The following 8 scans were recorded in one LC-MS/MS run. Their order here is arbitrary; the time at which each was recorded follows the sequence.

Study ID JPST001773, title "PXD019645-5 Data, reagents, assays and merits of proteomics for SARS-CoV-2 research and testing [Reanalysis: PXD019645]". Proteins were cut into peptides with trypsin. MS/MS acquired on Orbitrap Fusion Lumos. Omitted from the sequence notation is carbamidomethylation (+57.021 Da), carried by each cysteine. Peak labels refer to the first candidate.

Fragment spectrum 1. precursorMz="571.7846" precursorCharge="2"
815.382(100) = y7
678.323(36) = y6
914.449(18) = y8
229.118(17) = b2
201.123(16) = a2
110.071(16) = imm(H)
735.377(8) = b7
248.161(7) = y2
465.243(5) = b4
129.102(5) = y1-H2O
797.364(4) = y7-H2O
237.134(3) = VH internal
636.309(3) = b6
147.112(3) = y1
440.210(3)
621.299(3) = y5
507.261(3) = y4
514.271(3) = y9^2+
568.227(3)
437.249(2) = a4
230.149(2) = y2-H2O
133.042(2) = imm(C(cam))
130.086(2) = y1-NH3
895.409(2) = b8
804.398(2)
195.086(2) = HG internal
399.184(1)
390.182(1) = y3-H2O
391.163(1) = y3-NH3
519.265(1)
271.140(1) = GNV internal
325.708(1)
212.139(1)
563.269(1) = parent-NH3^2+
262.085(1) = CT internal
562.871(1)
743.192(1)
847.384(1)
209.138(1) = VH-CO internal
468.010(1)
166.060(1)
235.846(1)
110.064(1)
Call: DLVHGNVCTK (very high)
Eluted at 4.9 min

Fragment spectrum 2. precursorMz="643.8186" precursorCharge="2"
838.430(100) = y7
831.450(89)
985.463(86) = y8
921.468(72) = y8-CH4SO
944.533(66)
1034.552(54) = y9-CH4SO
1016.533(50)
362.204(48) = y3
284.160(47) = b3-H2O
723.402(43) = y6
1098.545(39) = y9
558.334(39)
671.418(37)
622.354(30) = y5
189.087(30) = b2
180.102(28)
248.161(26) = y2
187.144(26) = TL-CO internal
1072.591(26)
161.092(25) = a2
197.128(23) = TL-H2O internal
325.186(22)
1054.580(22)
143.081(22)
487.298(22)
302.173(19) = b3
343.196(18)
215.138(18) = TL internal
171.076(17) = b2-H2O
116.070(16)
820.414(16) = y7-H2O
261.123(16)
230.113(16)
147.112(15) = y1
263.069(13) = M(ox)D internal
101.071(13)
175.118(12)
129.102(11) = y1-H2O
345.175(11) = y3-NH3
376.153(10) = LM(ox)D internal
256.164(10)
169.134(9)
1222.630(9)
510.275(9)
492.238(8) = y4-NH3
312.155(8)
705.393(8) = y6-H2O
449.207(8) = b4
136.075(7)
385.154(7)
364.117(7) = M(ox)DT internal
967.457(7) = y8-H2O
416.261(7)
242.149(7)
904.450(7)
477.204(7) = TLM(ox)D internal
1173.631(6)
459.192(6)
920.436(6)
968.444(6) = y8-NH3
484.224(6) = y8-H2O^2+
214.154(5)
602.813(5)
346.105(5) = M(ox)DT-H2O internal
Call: STLM(ox)DTLFNTK (very high)
Eluted at 10.7 min

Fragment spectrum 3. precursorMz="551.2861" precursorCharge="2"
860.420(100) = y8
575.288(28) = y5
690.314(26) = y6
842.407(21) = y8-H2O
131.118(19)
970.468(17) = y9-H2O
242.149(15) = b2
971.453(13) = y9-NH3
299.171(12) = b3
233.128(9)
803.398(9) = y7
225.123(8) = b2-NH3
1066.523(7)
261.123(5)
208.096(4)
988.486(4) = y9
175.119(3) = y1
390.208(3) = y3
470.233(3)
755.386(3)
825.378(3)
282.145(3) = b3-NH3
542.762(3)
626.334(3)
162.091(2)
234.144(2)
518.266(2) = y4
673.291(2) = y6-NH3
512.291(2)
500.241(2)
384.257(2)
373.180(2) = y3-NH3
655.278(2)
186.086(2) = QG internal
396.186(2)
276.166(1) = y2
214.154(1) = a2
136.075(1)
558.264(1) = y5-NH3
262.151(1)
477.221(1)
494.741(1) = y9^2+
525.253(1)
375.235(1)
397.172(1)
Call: LQGLDGQNTR (very high)
Eluted at 5.0 min

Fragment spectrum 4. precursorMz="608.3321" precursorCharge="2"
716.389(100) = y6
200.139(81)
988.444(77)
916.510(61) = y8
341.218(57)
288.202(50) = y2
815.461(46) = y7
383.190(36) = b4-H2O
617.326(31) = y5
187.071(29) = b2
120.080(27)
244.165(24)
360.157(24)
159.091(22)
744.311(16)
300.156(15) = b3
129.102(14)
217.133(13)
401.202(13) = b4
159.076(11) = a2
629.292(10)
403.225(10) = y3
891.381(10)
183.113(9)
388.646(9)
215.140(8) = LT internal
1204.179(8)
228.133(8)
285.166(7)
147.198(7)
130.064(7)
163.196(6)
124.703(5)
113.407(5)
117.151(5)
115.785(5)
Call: DALTVVVDDLR (very high)
Eluted at 14.9 min

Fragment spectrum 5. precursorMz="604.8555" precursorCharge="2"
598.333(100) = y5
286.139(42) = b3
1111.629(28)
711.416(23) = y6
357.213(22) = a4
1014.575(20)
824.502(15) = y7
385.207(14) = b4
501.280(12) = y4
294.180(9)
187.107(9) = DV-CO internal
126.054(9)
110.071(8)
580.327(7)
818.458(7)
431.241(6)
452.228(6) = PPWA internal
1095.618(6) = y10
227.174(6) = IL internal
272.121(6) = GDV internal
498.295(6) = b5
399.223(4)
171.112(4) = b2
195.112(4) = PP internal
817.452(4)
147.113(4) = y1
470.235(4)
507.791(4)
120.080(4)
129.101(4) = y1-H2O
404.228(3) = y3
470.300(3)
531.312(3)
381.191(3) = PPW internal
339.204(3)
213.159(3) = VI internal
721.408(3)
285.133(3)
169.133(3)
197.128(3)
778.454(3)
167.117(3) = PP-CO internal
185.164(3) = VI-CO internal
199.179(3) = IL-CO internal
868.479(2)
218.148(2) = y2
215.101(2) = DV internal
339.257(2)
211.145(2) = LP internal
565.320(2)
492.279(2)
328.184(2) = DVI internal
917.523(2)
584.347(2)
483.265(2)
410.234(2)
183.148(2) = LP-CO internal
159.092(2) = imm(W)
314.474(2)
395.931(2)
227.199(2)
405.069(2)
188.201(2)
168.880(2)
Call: LGDVILPPWAK (very high)
Eluted at 13.9 min

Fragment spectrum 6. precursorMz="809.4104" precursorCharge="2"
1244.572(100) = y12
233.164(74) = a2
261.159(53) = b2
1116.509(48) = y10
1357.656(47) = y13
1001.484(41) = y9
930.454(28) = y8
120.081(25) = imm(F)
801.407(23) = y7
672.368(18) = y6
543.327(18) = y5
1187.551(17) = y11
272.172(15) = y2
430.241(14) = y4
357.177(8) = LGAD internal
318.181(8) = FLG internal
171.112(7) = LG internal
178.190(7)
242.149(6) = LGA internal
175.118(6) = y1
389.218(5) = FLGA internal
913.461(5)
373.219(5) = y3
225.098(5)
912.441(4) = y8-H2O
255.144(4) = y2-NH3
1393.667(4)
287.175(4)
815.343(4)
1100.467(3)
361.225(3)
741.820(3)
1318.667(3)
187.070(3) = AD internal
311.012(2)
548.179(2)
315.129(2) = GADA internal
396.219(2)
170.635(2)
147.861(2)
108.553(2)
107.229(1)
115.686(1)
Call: IFLGADAEEEIGTPR (very high)
Eluted at 11.7 min

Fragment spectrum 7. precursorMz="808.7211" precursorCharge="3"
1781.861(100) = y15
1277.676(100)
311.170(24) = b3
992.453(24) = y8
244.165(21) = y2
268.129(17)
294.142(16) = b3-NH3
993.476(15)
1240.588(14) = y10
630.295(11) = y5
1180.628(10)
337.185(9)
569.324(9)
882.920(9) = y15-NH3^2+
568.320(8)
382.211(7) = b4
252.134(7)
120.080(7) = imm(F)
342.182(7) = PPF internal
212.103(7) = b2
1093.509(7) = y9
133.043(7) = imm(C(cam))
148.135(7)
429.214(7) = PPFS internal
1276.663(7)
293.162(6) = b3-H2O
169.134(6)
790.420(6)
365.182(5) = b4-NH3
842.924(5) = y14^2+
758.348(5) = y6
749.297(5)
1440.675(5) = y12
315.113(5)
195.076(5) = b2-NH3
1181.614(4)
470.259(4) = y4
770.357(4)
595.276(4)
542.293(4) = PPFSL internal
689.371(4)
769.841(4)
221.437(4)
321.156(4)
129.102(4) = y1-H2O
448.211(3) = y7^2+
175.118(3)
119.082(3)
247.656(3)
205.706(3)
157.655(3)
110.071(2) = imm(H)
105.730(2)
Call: NPVATCPPFSLFTPHQCPEPK (very high)
Eluted at 11.9 min

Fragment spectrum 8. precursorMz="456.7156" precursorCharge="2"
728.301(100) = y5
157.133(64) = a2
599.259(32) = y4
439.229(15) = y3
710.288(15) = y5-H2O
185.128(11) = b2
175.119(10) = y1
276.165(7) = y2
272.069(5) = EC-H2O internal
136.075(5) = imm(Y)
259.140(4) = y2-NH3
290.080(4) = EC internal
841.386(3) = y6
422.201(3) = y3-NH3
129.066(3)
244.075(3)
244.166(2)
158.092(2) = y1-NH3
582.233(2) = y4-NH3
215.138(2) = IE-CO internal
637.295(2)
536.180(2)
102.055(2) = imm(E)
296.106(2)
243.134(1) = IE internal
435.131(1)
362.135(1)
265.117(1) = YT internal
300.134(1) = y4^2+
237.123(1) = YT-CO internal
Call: AIECYTR (very high)
Eluted at 4.4 min